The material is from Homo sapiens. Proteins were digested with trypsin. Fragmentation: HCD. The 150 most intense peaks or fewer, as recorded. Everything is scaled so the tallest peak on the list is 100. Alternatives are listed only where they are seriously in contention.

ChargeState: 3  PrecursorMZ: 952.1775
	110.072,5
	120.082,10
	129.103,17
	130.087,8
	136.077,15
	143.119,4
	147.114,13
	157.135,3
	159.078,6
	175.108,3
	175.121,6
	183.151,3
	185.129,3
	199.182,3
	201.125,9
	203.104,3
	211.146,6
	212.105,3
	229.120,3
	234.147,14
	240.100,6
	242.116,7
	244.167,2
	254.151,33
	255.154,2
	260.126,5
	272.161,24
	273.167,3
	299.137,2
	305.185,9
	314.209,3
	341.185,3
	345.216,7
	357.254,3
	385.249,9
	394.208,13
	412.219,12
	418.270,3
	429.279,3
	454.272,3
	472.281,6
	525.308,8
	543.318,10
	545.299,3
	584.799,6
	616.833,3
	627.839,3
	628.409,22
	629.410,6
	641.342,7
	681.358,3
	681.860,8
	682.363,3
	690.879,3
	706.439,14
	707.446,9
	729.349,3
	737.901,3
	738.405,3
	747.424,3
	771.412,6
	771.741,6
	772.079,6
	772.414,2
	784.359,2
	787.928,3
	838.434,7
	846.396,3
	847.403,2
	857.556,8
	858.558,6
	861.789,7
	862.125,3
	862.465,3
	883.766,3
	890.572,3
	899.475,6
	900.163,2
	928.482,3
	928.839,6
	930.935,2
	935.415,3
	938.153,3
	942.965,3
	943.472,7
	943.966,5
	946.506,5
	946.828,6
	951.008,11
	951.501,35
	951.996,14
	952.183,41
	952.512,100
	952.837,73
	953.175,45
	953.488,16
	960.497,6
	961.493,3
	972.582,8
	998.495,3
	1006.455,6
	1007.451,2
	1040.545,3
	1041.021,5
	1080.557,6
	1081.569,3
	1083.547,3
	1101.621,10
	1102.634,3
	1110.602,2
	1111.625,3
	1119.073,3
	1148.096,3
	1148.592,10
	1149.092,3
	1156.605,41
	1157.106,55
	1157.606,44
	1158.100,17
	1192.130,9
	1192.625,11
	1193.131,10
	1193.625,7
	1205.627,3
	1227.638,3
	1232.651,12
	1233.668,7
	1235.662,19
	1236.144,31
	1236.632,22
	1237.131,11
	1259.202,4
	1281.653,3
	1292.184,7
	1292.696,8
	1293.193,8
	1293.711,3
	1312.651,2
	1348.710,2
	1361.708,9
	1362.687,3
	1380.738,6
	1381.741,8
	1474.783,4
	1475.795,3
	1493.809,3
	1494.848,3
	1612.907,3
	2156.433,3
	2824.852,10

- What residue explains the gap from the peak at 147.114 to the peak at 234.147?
  The gap comes to 87.033. The residue that fits is serine (S), residue mass 87.032.

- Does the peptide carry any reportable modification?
  Reportable modification: yes; carbamidomethylation on C9.

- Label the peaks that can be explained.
  147.114,y1+ +K
234.147,y2+ +S
305.185,y3+ +A
418.270,y4+ +L
628.409,y6+ +PL
857.556,y8+ +TK
429.279,y8++
972.582,y9+ +D
1101.621,y10+ +E
1232.651,y11+ +M
616.833,y11++
1361.708,y12+ +E
681.358,y12++
1474.783,y13+ +I
737.901,y13++
1156.605,y20++
1192.130,y21++ +A
1235.662,y22++ +S
1292.184,y23++ +L
1348.710,y24++ +L
159.078,b2+ +AS
272.161,b3+ +L
385.249,b4+ +L
472.281,b5+ +S
543.318,b6+ +A
584.799,b11++
1281.653,b12+ +I
641.342,b12++
1380.738,b13+ +V
690.879,b13++
1493.809,b14+ +I
747.424,b14++
129.103,y1-H2O+
130.087,y1-NH3+
201.125,y4-NH3++
1148.096,y20-NH3++
254.151,b3-H2O+
454.272,b5-H2O+
525.308,b6-H2O+
681.860,b13-H2O++
738.405,b14-H2O++
1041.021,b19-H2O++
244.167,a3+
357.254,a4+
946.506,precursor-NH3+++
952.183,precursor+++
157.135,internal LA-CO
183.151,internal PL-CO
185.129,internal LA
211.146,internal PL
229.120,internal DI
314.209,internal SLL
255.154,b3-H2O+ isotope
273.167,b3+ isotope
629.410,y6+ isotope
682.363,b13-H2O++ isotope
858.558,y8+ isotope
952.512,precursor+++ isotope
1102.634,y10+ isotope
1157.106,y20++ isotope
1157.606,y20++ 2nd isotope
1158.100,y20++ 3rd isotope
1192.625,y21++ isotope
1193.131,y21++ 2nd isotope
1193.625,y21++ 3rd isotope
1292.696,y23++ isotope
1293.193,y23++ 2nd isotope
1381.741,b13+ isotope
1475.795,y13+ isotope

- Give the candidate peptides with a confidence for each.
  ASLLSAPPC(cam)RDIVIEMEDTKPLLASK (0.99)

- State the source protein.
  Myoferlin (MYOF, Q9NZM1), residues 1417 to 1442.